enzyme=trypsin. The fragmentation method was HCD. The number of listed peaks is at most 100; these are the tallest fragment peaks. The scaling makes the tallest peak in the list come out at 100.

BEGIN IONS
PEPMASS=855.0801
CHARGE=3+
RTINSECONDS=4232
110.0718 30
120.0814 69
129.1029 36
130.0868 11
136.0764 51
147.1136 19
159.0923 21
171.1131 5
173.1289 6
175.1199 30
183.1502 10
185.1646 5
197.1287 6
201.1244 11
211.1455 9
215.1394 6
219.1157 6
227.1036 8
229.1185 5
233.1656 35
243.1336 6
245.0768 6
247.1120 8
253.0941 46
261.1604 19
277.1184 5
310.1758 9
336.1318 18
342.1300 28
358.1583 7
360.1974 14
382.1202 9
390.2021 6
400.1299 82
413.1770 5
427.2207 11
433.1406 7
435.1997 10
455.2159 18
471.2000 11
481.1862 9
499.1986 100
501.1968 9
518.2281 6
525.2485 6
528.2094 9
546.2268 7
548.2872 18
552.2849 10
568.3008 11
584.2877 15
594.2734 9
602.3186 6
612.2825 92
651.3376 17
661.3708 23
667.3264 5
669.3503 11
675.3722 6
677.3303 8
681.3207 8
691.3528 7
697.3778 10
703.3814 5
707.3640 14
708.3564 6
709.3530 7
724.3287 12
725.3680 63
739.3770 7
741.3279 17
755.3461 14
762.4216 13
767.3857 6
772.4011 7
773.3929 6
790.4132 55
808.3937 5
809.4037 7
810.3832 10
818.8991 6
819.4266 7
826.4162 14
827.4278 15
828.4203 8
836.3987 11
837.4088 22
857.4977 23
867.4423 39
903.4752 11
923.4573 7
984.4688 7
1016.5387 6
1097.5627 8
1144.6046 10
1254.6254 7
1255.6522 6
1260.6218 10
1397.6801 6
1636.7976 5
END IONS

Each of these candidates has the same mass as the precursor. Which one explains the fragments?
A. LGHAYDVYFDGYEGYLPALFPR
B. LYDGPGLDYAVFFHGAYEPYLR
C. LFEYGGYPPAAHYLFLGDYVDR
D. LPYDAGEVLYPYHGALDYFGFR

Selected: C, LFEYGGYPPAAHYLFLGDYVDR. The number of matched b and y ions is 2 for A, 1 for B, 13 for C and 2 for D.

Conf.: 99%
Marked peaks: imm F 120.0814; imm Y 136.0764; y15(2+) 867.4423; a2 233.1656; y1 175.1199; imm H 110.0718; y7 837.4088; b2 261.1604; y6 724.3287; y4 552.2849; y14-17(2+) 810.3832; y10 1260.6218; y9 1097.5627; y8 984.4688; y11 1397.6801; b3 390.2021; y14(2+) 818.8991; y14 1636.7976